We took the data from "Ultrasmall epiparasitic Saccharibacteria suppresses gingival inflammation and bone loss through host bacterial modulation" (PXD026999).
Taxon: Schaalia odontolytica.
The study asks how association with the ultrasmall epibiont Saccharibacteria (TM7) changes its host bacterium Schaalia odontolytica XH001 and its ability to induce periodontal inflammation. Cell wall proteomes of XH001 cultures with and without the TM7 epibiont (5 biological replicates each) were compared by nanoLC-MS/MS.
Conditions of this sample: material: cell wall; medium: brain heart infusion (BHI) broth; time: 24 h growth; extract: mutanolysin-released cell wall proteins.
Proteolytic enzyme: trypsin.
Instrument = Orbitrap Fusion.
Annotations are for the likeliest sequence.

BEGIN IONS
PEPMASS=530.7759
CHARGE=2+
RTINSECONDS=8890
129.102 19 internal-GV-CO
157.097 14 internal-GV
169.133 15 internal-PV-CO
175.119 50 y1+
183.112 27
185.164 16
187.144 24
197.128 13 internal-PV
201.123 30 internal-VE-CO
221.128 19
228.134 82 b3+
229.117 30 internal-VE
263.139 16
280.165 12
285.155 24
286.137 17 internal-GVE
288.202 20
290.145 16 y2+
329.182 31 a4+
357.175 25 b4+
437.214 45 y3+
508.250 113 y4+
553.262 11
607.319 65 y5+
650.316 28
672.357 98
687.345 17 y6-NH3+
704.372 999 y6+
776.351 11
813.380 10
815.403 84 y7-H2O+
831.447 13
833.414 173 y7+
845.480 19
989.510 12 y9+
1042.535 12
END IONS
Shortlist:
#1 AGVEPVAFDR [very high]
Elemental formula: C47H73N13O15; Mass error: +2.2 ppm; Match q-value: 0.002; Precursor neutral mass: 1059.537 Da; Specificity: one end was not made by the enzyme; Residues whose order the peaks leave open: G2-V3